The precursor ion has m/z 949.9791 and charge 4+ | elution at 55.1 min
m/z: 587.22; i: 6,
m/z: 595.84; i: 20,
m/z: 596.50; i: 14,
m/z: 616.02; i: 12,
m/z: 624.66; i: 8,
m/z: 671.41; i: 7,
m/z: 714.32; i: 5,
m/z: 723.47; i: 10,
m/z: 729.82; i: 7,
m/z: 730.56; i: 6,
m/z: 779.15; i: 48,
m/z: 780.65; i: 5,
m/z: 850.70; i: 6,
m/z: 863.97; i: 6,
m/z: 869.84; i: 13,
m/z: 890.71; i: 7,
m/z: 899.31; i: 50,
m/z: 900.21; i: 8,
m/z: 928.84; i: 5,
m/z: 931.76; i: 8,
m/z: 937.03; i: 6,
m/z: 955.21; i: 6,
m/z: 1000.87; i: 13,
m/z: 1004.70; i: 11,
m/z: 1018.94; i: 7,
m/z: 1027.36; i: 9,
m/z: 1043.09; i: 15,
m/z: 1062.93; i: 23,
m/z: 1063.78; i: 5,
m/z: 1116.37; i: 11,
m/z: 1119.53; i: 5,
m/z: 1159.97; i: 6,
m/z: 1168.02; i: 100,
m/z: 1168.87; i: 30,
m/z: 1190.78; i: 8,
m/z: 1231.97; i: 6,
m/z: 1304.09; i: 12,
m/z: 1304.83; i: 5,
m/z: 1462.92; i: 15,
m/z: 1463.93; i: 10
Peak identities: 596.50 y2-H2O, 671.41 y3, 779.15 y19+++, 869.84 y22+++, 890.71 b5, 899.31 y14++, 931.76 y23+++ or y5-NH3, 1000.87 b15++, 1004.70 b6, 1027.36 y16++, 1062.93 y17++, 1119.53 y18++, 1168.02 y19++, 1190.78 b7, 1231.97 y20++, 1304.09 y22++, 1462.92 b10, 1463.93 b10 isotope
Possible sequences:
1) [+304.2071]-QTNNQNWGSQPIAQQPLQGGDHSGNYGYK[+304.2071] selected as M+1	30%
2) [+304.2071]-QTNNQNWGSQPIAQ[+0.9840]QPLQGGDHSGNYGYK[+304.2071]	30%
3) [+304.2071]-QTNNQNWGSQPIAQQPLQGGDHSGN[+0.9840]YGYK[+304.2071]	10%
4) [+304.2071]-QTNNQNWGSQPIAQQPLQ[+0.9840]GGDHSGNYGYK[+304.2071]	10%
Measured neutral mass: 3795.887 Da (M+1 peak)

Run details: Organism(s): Homo sapiens. Conditions of this sample: strain: Ramos; material: cells. The enzyme used for digestion was trypsin. Fragmentation | CID. Fragments were measured at unit resolution, so match them within 0.5 m/z.